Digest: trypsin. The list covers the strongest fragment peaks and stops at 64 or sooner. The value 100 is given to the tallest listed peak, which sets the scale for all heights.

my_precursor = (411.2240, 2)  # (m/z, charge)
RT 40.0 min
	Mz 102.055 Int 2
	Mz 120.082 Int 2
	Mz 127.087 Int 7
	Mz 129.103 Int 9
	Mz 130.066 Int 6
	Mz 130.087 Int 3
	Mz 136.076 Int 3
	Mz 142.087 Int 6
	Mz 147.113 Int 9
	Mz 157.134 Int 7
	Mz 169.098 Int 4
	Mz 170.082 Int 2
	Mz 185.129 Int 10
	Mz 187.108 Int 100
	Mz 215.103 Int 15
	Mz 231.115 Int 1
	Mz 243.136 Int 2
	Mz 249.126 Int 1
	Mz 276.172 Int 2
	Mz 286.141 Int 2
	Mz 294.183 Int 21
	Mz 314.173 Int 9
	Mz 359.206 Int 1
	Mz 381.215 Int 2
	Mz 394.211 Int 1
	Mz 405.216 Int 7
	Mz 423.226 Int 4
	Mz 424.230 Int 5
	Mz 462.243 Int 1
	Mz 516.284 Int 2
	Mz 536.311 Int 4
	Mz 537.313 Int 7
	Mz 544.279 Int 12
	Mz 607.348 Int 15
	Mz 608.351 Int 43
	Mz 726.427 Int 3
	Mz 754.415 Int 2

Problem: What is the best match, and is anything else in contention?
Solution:
1. DVALEFK - 99%

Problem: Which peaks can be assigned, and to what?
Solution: y1 = 147.11 | y2 = 294.18 | y3 = 423.23 | y4 = 536.31 | y5 = 607.35 | b2 = 215.10 | b3 = 286.14 | y1-H2O = 129.10 | y1-NH3 = 130.09 | y2-H2O = 276.17 | y3-H2O = 405.22 | b4-H2O = 381.22 | a2 = 187.11 | int. AL-CO = 157.13 | int. AL = 185.13 | int. LE = 243.14 | int. ALE = 314.17 | imm(E) = 102.06 | imm(F) = 120.08

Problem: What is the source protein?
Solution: Sec sixty-one protein homolog (SSH1, P38353), residues 395 to 401.